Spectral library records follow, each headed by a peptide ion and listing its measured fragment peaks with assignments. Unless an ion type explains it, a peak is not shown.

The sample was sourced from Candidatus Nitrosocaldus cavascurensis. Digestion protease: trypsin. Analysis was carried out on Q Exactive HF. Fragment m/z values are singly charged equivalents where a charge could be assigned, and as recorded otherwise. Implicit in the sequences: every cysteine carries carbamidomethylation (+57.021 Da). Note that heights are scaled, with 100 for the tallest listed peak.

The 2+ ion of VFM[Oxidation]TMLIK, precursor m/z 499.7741
72.081; 83 imm(V)
74.061; 4 imm(T)
84.081; 9 imm(K-NH3)
86.097; 100 imm(L/I)
120.081; 83 imm(F)
129.102; 13 y1-H2O
130.086; 12 y1-NH3
147.113; 26 y1
199.180; 30 LI-CO internal
219.149; 44 a2
227.175; 13 LI internal
233.096; 3 TM internal
245.131; 3 ML internal
247.144; 10 b2
249.090; 4 M[Oxidation]T internal
260.197; 11 y2
295.112; 4 FM[Oxidation] internal
346.178; 7 TML internal
373.279; 5 y3
493.214; 4 M[Oxidation]TML internal
504.319; 3 y4
605.369; 17 y5
688.405; 18 y6-CH4SO
752.403; 24 y6
835.471; 13 y7-CH4SO
899.472; 23 y7
Conf.: 99%

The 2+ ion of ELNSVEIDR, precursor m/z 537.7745
84.045; 6 imm(E-H2O)
86.097; 42 imm(L/I)
87.056; 16 imm(N)
88.040; 4 imm(D)
102.055; 10 a1
174.087; 6 NS-CO internal
175.119; 33 y1
184.072; 4 NS-H2O internal
201.124; 9 VE-CO internal
202.082; 9 NS internal
215.139; 74 a2
225.123; 17 b2-H2O
229.118; 4 VE internal
243.134; 13 b2
273.119; 5 y2-NH3
290.146; 16 y2
339.166; 20 b3-H2O
403.230; 29 y3
407.706; 4 y7-H2O 2+
426.199; 13 b4-H2O
514.262; 11 y4-H2O
532.272; 100 y4
631.341; 44 y5
700.363; 4 y6-H2O
718.372; 55 y6
815.389; 15 y7-NH3
832.416; 79 y7
Conf.: 99%

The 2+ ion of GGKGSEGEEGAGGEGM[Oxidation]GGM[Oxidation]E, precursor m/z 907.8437
205.064; 39 GM[Oxidation] internal
231.097; 21 y2-CH4SO
262.086; 54 GM[Oxidation]G internal
277.085; 21 y2-H2O
288.119; 15 y3-CH4SO
295.095; 99 y2
300.167; 16 b4
345.142; 26 y4-CH4SO
352.117; 28 y3
387.197; 24 b5
391.128; 20 y4-H2O
409.139; 67 y4
492.175; 16 y5-CH4SO
498.231; 16 b6-H2O
516.241; 61 b6
549.197; 45 y6-CH4SO
556.173; 36 y5
573.261; 18 b7
613.195; 98 y6
684.294; 18 b8-H2O
702.305; 73 b8
735.259; 24 y8-CH4SO
742.238; 14 y7
792.282; 46 y9-CH4SO
799.254; 30 y8
813.339; 18 b9-H2O
831.348; 75 b9
856.278; 80 y9
888.368; 32 b10
920.340; 34 y11-CH4SO
927.318; 20 y10
931.410; 13 a11
941.395; 37 b11-H2O
959.405; 100 b11
984.341; 45 y11
1016.427; 48 b12
1073.450; 30 b13
1113.381; 17 y12
1184.481; 25 b14-H2O
1202.491; 99 b14
1259.508; 33 b15
1342.547; 38 b16-CH4SO
1388.530; 21 b16-H2O
1406.548; 69 b16
1456.586; 32 b18-CH4SO
1463.568; 28 b17
1502.582; 25 b18-H2O
1520.598; 19 b18
1603.623; 25 b19-CH4SO
1814.682; 29 prec
Conf.: 99%